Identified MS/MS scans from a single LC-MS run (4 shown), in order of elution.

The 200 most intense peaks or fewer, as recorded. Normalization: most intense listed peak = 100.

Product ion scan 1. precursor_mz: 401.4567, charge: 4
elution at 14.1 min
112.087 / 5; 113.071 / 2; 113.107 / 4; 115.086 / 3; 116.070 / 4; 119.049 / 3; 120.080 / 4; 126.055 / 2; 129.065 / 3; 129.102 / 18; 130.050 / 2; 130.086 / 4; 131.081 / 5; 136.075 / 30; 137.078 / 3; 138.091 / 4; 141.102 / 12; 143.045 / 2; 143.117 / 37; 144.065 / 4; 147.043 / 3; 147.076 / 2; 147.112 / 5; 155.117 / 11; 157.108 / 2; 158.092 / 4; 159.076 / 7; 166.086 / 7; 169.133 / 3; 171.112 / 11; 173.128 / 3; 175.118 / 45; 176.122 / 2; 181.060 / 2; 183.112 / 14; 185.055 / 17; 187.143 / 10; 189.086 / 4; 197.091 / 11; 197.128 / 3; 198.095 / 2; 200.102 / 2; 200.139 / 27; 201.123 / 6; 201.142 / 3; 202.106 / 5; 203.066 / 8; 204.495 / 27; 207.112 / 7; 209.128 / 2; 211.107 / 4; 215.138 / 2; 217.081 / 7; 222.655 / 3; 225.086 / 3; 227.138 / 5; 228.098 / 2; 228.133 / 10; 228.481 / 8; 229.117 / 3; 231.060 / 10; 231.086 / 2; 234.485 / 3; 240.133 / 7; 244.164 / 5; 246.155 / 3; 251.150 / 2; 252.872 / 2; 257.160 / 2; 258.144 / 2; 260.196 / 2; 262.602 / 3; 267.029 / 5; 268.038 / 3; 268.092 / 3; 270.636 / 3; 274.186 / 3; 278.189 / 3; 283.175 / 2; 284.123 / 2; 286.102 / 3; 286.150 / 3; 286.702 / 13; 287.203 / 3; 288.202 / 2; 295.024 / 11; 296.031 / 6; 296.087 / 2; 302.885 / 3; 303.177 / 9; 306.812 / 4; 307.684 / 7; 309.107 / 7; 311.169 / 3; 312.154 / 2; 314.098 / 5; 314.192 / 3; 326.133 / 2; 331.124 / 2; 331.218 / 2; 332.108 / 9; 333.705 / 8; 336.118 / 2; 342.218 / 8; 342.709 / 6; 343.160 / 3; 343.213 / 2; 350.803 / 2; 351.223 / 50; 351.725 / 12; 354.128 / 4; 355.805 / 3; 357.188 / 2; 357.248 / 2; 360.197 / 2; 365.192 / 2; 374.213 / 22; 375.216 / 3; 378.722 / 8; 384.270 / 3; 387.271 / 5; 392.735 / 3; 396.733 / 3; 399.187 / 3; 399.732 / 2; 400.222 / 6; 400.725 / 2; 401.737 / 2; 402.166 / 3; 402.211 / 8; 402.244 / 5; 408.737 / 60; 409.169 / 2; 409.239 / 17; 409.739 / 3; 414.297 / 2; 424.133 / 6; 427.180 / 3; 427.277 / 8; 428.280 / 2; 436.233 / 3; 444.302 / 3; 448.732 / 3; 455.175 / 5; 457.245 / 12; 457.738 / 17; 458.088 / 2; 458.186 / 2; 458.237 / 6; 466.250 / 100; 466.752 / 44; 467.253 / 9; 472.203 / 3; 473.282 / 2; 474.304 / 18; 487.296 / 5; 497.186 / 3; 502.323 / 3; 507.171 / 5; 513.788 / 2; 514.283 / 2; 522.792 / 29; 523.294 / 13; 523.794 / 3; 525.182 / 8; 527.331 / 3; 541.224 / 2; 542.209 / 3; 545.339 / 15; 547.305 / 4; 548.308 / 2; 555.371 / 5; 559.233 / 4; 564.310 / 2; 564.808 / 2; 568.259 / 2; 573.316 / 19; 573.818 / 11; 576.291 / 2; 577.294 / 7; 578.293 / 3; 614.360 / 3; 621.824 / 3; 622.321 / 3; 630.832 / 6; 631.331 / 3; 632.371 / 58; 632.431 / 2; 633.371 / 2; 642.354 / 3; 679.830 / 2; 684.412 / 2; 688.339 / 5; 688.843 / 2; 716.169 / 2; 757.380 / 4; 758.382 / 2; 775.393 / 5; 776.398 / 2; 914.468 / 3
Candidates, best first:
* NLDDTIDDEKLRR, 0.99
Elemental formula: C65H111N21O26 | Intensity explained: 51% | From protein: Polyadenylate-binding protein (Pabpc4, Q6PHQ9) | Residues: 300-312 | Taxon: Mus musculus | Measured neutral mass: 1601.798 Da
Marked peaks:
  175.12 y1
  331.22 y2
  444.30 y3
  222.66 y3++
  286.70 y4++
  351.22 y5++
  234.49 y5+++
  408.74 y6++
  466.25 y7++
  311.17 y7+++
  522.79 y8++
  573.32 y9++
  630.83 y10++
  688.34 y11++
  228.13 b2
  343.16 b3
  458.19 b4
  559.23 b5
  157.11 y1-H2O
  158.09 y1-NH3
  314.19 y2-NH3
  427.28 y3-NH3
  555.37 y4-NH3
  278.19 y4-NH3++
  684.41 y5-NH3
  342.22 y5-H2O++
  342.71 y5-NH3++
  399.73 y6-H2O++
  914.47 y7-NH3
  457.25 y7-H2O++
  457.74 y7-NH3++
  513.79 y8-H2O++
  514.28 y8-NH3++
  564.31 y9-H2O++
  564.81 y9-NH3++
  621.82 y10-H2O++
  679.83 y11-NH3++
  211.11 b2-NH3
  326.13 b3-NH3
  541.22 b5-H2O
  542.21 b5-NH3
  200.14 a2
  187.14 TI-CO internal
  189.09 DT-CO internal
  197.13 TI-H2O internal
  201.12 LD-CO internal
  203.07 DD-CO internal
  215.14 TI internal
  217.08 DT internal
  229.12 LD internal
  231.06 DD internal
  240.13 EK-H2O internal
  258.14 EK internal
  314.10 DDT-H2O internal
  332.11 DDT internal
  527.33 EKLR internal
  112.09 imm. R-NH3
  176.12 y1 isotope
  201.14 a2 isotope
  287.20 y4++ isotope
  343.21 y5-NH3++ isotope
  351.73 y5++ isotope
  409.24 y6++ isotope
  409.74 y6++ 2nd isotope
  428.28 y3-NH3 isotope
  458.24 y7-NH3++ isotope
  466.75 y7++ isotope
  467.25 y7++ 2nd isotope
  523.29 y8++ isotope
  523.79 y8++ 2nd isotope
  573.82 y9++ isotope
  622.32 y10-H2O++ isotope
  631.33 y10++ isotope
  688.84 y11++ isotope

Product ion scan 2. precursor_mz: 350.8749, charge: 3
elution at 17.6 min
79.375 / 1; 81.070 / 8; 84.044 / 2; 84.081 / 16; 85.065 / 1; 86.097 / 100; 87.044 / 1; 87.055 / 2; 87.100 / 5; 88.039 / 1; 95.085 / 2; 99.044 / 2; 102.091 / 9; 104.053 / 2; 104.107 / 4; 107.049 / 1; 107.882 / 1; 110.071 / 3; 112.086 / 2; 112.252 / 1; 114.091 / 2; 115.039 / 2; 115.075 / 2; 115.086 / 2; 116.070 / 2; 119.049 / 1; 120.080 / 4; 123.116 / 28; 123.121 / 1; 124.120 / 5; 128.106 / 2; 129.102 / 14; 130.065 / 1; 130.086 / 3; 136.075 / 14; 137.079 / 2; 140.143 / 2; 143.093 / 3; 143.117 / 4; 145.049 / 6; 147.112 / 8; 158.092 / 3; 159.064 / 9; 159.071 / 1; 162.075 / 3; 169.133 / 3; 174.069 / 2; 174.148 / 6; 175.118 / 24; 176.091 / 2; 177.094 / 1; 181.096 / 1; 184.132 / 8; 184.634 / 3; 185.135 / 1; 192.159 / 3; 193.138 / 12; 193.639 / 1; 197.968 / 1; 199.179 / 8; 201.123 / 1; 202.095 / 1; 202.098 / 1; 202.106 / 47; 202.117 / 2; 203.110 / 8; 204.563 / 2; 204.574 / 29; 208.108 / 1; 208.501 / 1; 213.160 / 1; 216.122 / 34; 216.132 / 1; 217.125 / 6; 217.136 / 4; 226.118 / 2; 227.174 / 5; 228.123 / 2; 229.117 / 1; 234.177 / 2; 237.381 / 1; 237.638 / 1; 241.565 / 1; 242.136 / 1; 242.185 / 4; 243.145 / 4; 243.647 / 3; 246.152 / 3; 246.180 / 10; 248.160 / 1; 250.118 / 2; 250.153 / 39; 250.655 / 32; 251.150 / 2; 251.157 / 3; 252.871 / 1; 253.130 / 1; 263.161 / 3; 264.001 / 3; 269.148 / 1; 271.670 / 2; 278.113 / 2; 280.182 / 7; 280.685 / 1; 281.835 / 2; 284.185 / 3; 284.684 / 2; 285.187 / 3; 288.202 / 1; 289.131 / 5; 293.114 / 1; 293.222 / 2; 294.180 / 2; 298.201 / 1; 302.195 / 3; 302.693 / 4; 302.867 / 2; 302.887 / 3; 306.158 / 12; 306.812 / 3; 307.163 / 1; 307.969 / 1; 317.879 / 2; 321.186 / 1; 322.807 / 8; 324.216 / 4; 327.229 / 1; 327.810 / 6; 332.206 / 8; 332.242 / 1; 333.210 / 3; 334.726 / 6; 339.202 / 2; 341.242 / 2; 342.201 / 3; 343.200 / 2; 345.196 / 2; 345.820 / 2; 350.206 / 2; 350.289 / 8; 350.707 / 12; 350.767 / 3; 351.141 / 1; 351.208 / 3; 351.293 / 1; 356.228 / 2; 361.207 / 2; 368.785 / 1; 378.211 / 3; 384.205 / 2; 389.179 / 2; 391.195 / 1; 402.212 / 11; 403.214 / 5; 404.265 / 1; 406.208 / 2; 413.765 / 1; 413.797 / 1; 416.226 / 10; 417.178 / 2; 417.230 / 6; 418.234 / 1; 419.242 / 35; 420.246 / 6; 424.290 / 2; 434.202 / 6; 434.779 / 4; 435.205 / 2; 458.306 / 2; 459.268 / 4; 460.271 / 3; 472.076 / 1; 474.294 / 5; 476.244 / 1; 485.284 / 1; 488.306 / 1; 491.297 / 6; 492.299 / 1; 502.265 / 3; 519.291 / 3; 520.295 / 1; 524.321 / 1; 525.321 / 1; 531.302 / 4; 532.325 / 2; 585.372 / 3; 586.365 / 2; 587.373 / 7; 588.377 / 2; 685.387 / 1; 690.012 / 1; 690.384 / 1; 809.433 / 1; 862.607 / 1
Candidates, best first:
* IKNYILMR, 0.99
Elemental formula: C48H83N13O11S | Intensity explained: 29% | Measured neutral mass: 1049.603 Da
Marked peaks:
  175.12 y1
  306.16 y2
  419.24 y3
  532.33 y4
  809.43 y6
  242.19 b2
  356.23 b3
  519.29 b4
  158.09 y1-NH3
  289.13 y2-NH3
  402.21 y3-NH3
  339.20 b3-NH3
  502.27 b4-NH3
  491.30 a4
  345.20 precursor-NH3+++
  391.20 NYI internal
  406.21 KNY internal
  84.08 imm. K-NH3
  86.10 imm. L/I
  87.06 imm. N
  104.05 imm. M
  112.09 imm. R-NH3
  136.08 imm. Y
  87.10 imm. L/I isotope
  137.08 imm. Y isotope
  307.16 y2 isotope
  403.21 y3-NH3 isotope
  420.25 y3 isotope
  492.30 a4 isotope
  520.30 b4 isotope

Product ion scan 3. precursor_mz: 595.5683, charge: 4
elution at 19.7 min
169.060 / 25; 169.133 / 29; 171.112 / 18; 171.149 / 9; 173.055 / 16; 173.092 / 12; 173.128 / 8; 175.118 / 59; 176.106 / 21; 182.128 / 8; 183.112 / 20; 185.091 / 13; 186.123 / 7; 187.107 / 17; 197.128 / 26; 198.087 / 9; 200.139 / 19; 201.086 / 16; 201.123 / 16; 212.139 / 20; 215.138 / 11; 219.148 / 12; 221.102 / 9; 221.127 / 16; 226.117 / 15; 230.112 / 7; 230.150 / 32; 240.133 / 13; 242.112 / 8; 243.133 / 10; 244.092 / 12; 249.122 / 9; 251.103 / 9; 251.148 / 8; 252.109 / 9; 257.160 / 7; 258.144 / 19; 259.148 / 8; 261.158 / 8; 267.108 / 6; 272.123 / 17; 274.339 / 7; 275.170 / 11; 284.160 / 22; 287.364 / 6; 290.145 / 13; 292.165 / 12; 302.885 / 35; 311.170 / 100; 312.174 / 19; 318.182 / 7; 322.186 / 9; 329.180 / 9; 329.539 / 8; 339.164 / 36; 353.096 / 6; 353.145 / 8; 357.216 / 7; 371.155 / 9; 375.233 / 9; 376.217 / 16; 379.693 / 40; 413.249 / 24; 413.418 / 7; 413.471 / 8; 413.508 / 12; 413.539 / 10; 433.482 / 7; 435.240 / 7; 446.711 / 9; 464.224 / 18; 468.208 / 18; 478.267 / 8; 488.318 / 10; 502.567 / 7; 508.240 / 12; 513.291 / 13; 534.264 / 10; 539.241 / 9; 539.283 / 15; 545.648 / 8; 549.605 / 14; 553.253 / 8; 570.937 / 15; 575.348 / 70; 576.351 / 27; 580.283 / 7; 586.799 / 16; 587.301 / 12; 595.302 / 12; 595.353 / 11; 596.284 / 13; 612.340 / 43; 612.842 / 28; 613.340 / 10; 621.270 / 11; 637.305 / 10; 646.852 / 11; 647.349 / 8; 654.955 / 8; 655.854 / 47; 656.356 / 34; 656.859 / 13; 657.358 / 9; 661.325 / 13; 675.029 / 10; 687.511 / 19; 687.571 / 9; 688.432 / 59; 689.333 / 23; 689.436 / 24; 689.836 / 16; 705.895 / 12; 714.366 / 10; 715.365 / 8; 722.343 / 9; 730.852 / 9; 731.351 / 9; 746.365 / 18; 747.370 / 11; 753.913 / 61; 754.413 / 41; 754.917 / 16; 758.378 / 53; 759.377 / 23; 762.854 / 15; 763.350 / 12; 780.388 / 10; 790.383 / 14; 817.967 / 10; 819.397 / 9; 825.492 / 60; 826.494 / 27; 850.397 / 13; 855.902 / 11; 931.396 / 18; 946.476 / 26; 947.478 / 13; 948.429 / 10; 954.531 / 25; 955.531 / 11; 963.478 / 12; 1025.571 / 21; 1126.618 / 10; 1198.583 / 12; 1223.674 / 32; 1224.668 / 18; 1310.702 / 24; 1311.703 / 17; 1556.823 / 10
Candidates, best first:
* EGGLEASTKPVSPTAEHLSLTVR, 0.99
Elemental formula: C102H171N29O36 | Intensity explained: 41% | From protein: PGC-1 and ERR-induced regulator in muscle protein 1 (Perm1, Q149B8) | Residues: 704-726 | Taxon: Mus musculus | Measured neutral mass: 2378.244 Da
Marked peaks:
  175.12 y1
  375.23 y3
  488.32 y4
  575.35 y5
  688.43 y6
  825.49 y7
  413.25 y7++
  954.53 y8
  1025.57 y9
  513.29 y9++
  1126.62 y10
  1223.67 y11
  612.34 y11++
  1310.70 y12
  655.85 y12++
  753.91 y14++
  817.97 y15++
  545.65 y15+++
  675.03 y19+++
  244.09 b3
  946.48 b19++
  257.16 y2-NH3
  646.85 y12-H2O++
  169.06 b2-H2O
  339.16 b4-H2O
  468.21 b5-H2O
  539.24 b6-H2O
  284.16 PVS internal
  576.35 y5 isotope
  612.84 y11++ isotope
  613.34 y11++ 2nd isotope
  647.35 y12-H2O++ isotope
  656.36 y12++ isotope
  656.86 y12++ 2nd isotope
  657.36 y12++ 3rd isotope
  689.44 y6 isotope
  754.41 y14++ isotope
  754.92 y14++ 2nd isotope
  826.49 y7 isotope
  955.53 y8 isotope
  1224.67 y11 isotope
  1311.70 y12 isotope

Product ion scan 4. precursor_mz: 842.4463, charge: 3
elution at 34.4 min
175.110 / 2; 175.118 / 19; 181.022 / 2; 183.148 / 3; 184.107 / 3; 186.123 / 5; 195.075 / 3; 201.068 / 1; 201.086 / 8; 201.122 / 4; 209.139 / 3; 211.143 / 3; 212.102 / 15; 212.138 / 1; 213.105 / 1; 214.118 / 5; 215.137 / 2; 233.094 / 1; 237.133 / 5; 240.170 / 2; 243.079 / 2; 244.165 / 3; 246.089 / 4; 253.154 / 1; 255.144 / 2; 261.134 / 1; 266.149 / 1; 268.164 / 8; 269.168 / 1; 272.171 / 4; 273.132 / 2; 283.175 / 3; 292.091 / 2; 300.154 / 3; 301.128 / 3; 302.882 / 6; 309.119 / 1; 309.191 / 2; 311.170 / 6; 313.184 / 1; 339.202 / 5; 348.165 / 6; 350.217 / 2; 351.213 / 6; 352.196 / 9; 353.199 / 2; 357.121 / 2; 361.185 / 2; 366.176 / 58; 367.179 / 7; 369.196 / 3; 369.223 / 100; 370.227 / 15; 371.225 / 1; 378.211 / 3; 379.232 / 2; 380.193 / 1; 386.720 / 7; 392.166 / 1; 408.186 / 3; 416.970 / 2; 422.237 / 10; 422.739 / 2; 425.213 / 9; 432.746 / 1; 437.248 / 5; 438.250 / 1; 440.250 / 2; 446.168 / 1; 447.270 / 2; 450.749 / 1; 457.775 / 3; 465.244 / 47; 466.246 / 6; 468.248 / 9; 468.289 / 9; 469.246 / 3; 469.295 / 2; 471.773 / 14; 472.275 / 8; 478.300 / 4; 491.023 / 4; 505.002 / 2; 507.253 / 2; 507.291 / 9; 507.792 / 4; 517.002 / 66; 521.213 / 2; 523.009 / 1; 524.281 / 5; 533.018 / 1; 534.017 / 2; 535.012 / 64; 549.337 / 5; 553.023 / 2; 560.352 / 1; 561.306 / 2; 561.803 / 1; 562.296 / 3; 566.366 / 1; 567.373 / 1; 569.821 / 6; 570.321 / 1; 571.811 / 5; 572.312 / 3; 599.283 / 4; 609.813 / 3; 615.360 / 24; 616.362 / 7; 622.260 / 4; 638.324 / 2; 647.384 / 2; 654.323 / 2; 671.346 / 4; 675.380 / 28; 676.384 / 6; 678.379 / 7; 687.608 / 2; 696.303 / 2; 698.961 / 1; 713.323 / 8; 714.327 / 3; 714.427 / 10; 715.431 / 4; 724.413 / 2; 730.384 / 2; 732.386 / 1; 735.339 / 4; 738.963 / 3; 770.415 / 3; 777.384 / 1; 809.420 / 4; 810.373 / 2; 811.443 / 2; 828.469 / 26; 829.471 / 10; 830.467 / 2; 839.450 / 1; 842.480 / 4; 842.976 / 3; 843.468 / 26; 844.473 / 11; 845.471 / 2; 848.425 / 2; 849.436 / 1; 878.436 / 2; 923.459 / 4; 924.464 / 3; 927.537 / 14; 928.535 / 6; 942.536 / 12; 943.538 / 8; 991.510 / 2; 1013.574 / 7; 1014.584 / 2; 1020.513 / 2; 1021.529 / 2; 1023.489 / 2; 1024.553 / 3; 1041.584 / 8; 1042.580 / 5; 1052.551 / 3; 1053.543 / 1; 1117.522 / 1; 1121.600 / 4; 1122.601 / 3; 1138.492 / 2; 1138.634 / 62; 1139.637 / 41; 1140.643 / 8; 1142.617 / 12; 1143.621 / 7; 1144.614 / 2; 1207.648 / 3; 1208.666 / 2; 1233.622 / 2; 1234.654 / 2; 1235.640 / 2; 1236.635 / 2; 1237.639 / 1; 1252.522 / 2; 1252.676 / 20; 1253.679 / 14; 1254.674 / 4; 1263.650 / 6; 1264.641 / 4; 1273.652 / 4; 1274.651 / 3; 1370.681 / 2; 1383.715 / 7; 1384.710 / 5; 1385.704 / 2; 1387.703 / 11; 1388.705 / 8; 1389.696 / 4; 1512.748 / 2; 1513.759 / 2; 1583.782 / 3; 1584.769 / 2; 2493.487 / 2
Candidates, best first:
* DLHVPIPAVAEMNPNVNVFVPPR, 0.99
Elemental formula: C115H181N31O31S | Intensity explained: 71% | From protein: Immunoglobulin heavy constant mu (Ighm, P01872) | Residues: 98-120 | Taxon: Mus musculus | Measured neutral mass: 2524.317 Da
Marked peaks:
  175.12 y1
  272.17 y2
  369.22 y3
  468.29 y4
  615.36 y5
  714.43 y6
  828.47 y7
  927.54 y8
  1041.58 y9
  1138.63 y10
  569.82 y10++
  1252.68 y11
  1383.72 y12
  1512.75 y13
  1583.78 y14
  366.18 b3
  465.24 b4
  562.30 b5
  675.38 b6
  386.72 b7++
  422.24 b8++
  942.54 b9
  471.77 b9++
  1013.57 b10
  507.29 b10++
  1142.62 b11
  571.81 b11++
  1273.65 b12
  1387.70 b13
  255.14 y2-NH3
  351.21 y3-H2O
  352.20 y3-NH3
  811.44 y7-NH3
  1024.55 y9-NH3
  1121.60 y10-NH3
  561.31 y10-NH3++
  1235.64 y11-NH3
  348.17 b3-H2O
  1370.68 b13-NH3
  1020.51 b19-H2O++
  201.12 a2
  437.25 a4
  647.38 a6
  183.15 PI-CO internal
  184.11 NP-CO internal
  186.12 NV-CO internal
  201.09 AE internal
  209.14 HV-CO internal
  211.14 PI internal
  212.10 NP internal
  214.12 NV internal
  237.13 HV internal
  246.09 MN internal
  268.16 PAV internal
  300.15 VAE internal
  311.17 PNV internal
  313.18 VNV internal
  339.20 PAVA internal
  350.22 LHV internal
  361.19 NVF internal
  379.23 PIPA internal
  425.21 NPNV internal
  446.17 AEMN internal
  447.27 LHVP internal
  478.30 PIPAV internal
  524.28 PNVNV internal
  549.34 PIPAVA internal
  599.28 PAVAEM internal
  671.35 PNVNVF internal
  213.11 NP internal isotope
  269.17 PAV internal isotope
  353.20 y3-NH3 isotope
  367.18 b3 isotope
  370.23 y3 isotope
  422.74 b8++ isotope
  438.25 a4 isotope
  466.25 b4 isotope
  469.30 y4 isotope
  472.28 b9++ isotope
  507.79 b10++ isotope
  561.80 y10-NH3++ isotope
  570.32 y10++ isotope
  572.31 b11++ isotope
  616.36 y5 isotope
  676.38 b6 isotope
  715.43 y6 isotope
  829.47 y7 isotope
  830.47 y7 2nd isotope
  928.54 y8 isotope
  943.54 b9 isotope
  1014.58 b10 isotope
  1042.58 y9 isotope
  1122.60 y10-NH3 isotope
  1139.64 y10 isotope
  1140.64 y10 2nd isotope
  1143.62 b11 isotope
  1236.64 y11-NH3 isotope
  1237.64 y11-NH3 2nd isotope
  1253.68 y11 isotope
  1254.67 y11 2nd isotope
  1274.65 b12 isotope
  1384.71 y12 isotope
  1385.70 y12 2nd isotope
  1388.71 b13 isotope
  1513.76 y13 isotope

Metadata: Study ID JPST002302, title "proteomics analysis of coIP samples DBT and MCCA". This sample is of Mus musculus origin. Experimental condition: treatment: anti-DBT antibody pull-down. Digestion was done with trypsin. The instrument was Q Exactive, and the fragmentation method was HCD.